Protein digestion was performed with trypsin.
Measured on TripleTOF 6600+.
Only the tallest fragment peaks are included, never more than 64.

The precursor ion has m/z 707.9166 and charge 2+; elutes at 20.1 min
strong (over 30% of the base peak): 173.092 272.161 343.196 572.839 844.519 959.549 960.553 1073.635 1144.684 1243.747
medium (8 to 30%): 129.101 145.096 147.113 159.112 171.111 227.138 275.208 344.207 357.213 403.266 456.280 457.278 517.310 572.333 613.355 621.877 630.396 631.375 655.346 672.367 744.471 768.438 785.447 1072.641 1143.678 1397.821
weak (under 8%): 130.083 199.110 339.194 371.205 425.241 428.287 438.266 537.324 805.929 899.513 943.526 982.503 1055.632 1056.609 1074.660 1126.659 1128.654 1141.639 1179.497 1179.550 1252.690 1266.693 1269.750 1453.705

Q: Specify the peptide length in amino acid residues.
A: 13 amino acid residues.

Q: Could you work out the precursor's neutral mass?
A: 1413.819 Da, found by subtracting 1.00728 from the m/z and multiplying the difference by 2.

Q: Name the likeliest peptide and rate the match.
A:
#1 TAVALDTILNQKK (prob. 0.99)

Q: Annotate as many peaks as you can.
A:
147.113,y1
275.208,y2
403.266,y3
517.310,y4
630.396,y5
844.519,y7
959.549,y8
1072.641,y9
1143.678,y10
572.333,y10++
621.877,y11++
173.092,b2
272.161,b3
343.196,b4
456.280,b5
672.367,b7
785.447,b8
129.101,y1-H2O
613.355,y5-NH3
1126.659,y10-NH3
438.266,b5-H2O
145.096,a2
428.287,a5
171.111,internal-AV
371.205,internal-NQK

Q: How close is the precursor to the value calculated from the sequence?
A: Error in ppm: -0.3 (calculated m/z 707.9168).

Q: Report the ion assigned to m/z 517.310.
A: For m/z 517.310, the assignment is y4: the last 4 residues (NQKK), charge 1+.